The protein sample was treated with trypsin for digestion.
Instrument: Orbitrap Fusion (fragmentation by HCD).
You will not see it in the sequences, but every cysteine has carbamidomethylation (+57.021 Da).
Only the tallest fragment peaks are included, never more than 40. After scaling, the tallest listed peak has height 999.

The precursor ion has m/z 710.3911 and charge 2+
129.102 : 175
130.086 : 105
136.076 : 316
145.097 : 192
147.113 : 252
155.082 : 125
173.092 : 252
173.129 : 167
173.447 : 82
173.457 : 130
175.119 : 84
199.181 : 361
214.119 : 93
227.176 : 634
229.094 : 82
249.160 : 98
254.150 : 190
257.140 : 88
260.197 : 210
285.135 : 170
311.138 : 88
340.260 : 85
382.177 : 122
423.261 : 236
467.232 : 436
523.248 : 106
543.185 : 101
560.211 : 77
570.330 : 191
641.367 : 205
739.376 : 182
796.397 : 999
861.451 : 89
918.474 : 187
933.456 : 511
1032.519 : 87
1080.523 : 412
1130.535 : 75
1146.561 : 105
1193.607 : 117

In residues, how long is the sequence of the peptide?
It contains 12 residues.

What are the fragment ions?
796.397 = y7 | 227.176 = b2 | 933.456 = y8 | 467.232 = y8^2 | 1080.523 = y9 | 199.181 = a2 | 136.076 = imm. Y | 739.376 = y6 | 285.135 = internal-FH | 1193.607 = y10 | 257.140 = internal-FH-CO | 340.260 = b3 | 175.119 = y1

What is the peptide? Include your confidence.
LLIFHGSYLNSR
Confidence: 99%
Probably co-isolated: ATVNNGGYAFYLK, charge 2, m/z 709.36; its peaks: 147.113 = y1 | 173.092 = b2 | 260.197 = y2 | 423.261 = y3 | 570.330 = y4 | 641.367 = y5 | 861.451 = y7 | 918.474 = y8 | 1032.519 = y9 | 1146.561 = y10